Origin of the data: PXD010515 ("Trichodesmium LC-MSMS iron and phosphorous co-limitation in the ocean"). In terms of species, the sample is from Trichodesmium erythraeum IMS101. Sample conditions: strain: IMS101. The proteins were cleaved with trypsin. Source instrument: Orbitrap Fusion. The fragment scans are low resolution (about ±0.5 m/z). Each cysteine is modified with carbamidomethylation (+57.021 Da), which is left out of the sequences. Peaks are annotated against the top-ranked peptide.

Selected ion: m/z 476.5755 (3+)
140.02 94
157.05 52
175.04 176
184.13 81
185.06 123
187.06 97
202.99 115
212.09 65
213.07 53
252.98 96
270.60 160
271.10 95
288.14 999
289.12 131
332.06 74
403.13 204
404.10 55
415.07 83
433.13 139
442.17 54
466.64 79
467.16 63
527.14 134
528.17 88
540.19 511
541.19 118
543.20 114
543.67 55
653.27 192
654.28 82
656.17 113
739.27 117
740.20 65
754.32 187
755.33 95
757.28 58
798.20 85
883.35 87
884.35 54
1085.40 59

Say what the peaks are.
288.14: y2+, 540.19: y4+, 403.13: y3+, 653.27: y5+, 754.32: y6+, 175.04: y1+, 270.60: y4++, 527.14: b5-H2O+, 541.19: y4+ isotope, 543.20: y9++, 656.17: b6-H2O+, 755.33: y6+ isotope, 883.35: y7+, 654.28: y5+ isotope, 212.09: b2-H2O+, 1085.40: y9+, 757.28: b7-H2O+, 404.10: y3+ isotope, 442.17: y7++, 884.35: y7+ isotope, 157.05: y1-H2O+

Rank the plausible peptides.
QTLSDETIHDIR
Confidence: very high, 99%